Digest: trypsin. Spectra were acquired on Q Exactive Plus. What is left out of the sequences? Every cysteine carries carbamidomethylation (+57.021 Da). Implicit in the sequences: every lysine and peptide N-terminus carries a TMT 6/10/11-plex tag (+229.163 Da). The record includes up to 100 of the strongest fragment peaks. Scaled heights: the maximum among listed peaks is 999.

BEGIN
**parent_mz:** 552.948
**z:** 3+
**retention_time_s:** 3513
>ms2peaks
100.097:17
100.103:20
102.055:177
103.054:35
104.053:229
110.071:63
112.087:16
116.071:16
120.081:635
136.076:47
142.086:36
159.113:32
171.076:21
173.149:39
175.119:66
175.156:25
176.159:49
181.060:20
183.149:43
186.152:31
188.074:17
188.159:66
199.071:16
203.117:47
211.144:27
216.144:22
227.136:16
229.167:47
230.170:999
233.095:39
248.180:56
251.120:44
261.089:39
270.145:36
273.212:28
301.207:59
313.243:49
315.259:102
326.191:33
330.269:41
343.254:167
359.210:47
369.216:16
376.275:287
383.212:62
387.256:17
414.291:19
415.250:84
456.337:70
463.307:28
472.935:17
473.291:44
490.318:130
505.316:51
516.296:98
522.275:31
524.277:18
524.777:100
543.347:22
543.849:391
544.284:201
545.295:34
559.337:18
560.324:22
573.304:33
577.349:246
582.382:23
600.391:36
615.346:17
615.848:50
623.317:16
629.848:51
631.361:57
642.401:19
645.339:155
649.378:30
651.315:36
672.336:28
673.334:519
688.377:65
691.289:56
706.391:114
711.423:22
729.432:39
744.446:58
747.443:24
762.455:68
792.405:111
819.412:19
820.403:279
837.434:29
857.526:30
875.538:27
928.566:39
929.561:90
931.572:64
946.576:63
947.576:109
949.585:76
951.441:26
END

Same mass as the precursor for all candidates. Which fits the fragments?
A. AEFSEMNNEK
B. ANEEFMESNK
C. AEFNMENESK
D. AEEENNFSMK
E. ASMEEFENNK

Candidate B. Counting the matched b and y ions gives 3 for A, 10 for B, 5 for C, 2 for D and 3 for E.

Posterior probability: 0.99
Marked peaks: 230.170 = tag ion; 120.081 = imm. F; 673.334 = b4; 376.275 = y1; 820.403 = b5; 577.349 = y3; 104.053 = imm. M; 102.055 = imm. E; 645.339 = a4; 490.318 = y2; 706.391 = y4; 792.405 = a5; 516.296 = a3; 415.250 = b2; 688.377 = y4-H2O; 301.207 = b1; 473.291 = y2-NH3; 837.434 = y5; 273.212 = a1; 951.441 = b6; 560.324 = y3-NH3; 559.337 = y3-H2O; 387.256 = a2